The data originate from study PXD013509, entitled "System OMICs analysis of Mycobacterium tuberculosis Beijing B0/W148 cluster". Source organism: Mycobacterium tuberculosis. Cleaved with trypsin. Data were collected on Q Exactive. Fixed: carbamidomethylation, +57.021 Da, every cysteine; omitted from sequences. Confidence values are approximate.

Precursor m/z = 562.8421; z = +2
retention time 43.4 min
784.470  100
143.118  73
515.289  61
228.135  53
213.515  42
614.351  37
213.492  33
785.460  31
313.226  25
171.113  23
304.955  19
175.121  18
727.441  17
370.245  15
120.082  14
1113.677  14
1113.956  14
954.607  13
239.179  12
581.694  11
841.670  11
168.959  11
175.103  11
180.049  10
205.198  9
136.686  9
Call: GLGIGIVPAATR
ID confidence: very strong
Lower-ranked matches: n/a
Mods: none; Chemical formula: C50H89N15O14; Calculated mass: 1123.6713 Da; Precursor neutral mass: 1123.670 Da; Order not shown by the fragments: G1-L2, P8-T11
Assignments:
175.121,y1
515.289,y5
614.351,y6
727.441,y7
784.470,y8
171.113,b2
228.135,b3
143.118,a2